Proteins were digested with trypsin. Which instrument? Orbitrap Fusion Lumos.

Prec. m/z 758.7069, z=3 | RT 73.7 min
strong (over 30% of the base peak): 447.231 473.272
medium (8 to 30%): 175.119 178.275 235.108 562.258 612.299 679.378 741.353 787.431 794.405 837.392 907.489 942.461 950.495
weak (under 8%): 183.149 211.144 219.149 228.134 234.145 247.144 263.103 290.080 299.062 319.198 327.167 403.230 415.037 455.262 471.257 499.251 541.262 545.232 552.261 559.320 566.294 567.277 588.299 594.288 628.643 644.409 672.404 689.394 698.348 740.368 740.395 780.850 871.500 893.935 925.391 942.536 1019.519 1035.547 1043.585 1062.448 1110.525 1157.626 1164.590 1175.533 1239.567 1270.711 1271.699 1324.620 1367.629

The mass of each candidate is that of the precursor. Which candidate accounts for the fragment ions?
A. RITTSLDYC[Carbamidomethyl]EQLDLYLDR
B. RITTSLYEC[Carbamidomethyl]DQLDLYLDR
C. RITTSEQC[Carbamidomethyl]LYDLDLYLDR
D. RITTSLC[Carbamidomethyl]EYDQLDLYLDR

A, sequence RITTSLDYC[Carbamidomethyl]EQLDLYLDR. Looking at matched b and y ions, we get 16 for A, 11 for B, 8 for C and 11 for D.

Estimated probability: 99%
Ion assignments: 787.431 is b7, 794.405 is y6, 950.495 is b8, 907.489 is y7, 679.378 is y5, 175.119 is y1, 455.262 is b4-NH3, 1164.590 is y9, 566.294 is y4, 1035.547 is y8, 672.404 is b6, 1110.525 is b9, 1239.567 is b10, 403.230 is y3, 1367.629 is b11, 1324.620 is y10, 559.320 is b5, 228.134 is b4-NH3++, 644.409 is a6